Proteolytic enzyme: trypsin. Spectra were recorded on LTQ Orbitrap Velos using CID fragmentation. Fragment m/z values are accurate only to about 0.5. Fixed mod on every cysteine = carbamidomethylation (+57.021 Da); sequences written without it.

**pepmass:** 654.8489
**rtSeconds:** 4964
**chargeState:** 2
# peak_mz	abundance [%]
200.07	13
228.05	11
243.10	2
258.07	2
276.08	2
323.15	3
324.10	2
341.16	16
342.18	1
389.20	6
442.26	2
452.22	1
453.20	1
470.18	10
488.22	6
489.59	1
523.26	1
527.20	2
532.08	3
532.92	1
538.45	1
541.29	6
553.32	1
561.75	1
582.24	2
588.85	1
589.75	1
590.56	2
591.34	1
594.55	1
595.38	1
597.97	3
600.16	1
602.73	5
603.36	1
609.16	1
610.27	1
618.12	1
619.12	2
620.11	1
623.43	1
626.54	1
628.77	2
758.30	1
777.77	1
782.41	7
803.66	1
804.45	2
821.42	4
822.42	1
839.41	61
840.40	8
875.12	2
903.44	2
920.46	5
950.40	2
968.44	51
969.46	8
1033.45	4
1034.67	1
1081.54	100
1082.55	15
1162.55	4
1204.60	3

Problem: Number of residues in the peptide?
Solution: Residue count: 11.

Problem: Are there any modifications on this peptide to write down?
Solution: No, nothing to report.

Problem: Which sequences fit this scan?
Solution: NILEGMYVIEK (confidence 0.99)

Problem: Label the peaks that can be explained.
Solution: y2 = 276.08, y3 = 389.20, y4 = 488.22, y6 = 782.41, y7 = 839.41, y8 = 968.44, y9 = 1081.54, y9^2+ = 541.29, y10^2+ = 597.97, b2 = 228.05, b3 = 341.16, b4 = 470.18, b5 = 527.20, b8 = 920.46, b9 = 1033.45, b10 = 1162.55, y8-H2O = 950.40, b3-H2O = 323.15, a2 = 200.07, y7 iso1 = 840.40, y8 iso1 = 969.46, y9 iso1 = 1082.55

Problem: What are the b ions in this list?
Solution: b2, b3, b4, b5, b8, b9 and b10.